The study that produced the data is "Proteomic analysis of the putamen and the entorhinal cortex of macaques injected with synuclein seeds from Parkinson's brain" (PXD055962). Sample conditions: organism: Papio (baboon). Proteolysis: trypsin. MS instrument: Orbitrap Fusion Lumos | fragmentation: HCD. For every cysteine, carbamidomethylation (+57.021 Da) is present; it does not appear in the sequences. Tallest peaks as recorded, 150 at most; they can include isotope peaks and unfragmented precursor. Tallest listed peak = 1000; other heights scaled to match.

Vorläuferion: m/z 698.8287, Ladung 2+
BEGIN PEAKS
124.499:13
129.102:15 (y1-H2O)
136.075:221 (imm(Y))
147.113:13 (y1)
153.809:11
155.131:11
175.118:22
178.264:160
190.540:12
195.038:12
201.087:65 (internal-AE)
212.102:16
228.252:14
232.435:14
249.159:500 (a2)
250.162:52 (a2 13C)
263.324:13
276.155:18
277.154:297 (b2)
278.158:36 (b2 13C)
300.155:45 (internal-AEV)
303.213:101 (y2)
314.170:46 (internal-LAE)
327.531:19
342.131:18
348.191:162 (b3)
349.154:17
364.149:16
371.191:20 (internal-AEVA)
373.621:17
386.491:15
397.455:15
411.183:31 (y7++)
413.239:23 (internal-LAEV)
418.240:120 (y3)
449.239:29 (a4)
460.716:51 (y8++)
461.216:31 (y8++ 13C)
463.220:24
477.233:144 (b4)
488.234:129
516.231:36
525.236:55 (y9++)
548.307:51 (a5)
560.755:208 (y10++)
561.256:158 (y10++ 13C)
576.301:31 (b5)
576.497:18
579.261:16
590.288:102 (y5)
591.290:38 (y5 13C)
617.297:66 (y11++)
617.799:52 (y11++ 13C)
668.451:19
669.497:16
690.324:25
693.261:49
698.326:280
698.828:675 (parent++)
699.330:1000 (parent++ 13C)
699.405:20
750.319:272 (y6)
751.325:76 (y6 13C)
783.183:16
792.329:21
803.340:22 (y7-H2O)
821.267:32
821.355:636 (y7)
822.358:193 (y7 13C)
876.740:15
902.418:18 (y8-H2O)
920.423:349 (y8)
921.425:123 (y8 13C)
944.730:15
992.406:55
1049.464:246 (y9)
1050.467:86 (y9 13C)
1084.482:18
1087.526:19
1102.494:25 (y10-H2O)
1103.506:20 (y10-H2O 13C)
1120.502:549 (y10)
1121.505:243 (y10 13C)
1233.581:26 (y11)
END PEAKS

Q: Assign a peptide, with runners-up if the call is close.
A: YLAEVACGDDRK
Reliability: almost certain, 99%
Competing matches: nothing close